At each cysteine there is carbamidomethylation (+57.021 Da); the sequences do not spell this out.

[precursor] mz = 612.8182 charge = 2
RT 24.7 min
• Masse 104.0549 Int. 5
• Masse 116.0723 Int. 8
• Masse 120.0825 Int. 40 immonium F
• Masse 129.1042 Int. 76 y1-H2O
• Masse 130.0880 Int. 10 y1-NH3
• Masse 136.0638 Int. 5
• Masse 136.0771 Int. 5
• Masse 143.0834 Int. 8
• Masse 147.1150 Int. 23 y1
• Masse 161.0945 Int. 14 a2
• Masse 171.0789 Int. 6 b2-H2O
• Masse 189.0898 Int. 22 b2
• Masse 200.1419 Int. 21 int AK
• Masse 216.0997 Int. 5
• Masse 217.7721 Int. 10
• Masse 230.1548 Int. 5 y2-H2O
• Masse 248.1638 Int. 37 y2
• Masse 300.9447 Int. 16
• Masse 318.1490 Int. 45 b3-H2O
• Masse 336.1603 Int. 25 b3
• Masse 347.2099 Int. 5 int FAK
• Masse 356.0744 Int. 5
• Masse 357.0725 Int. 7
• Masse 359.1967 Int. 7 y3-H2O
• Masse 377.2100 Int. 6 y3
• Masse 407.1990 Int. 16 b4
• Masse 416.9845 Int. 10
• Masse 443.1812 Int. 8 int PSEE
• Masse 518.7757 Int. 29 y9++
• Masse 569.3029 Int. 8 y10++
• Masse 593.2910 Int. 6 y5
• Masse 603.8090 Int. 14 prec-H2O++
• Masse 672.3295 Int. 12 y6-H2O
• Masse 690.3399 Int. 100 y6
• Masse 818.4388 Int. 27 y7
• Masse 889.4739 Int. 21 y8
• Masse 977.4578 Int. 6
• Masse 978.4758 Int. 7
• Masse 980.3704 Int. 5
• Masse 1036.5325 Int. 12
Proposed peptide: STFAKPSEETK, probability 99%
Elemental formula: C53H85N13O20 | Theoretical neutral mass: 1223.6034 Da | Explained intensity: 84% | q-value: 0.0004 | Species: Carnobacterium maltaromaticum | Precursor neutral mass: 1223.622 Da

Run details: The sample: material: bacterial cells; medium: meat simulation medium; time: exponential growth phase. The enzyme used for digestion was trypsin. Tandem mass spectra were obtained on Q Exactive HF-X by means of HCD fragmentation.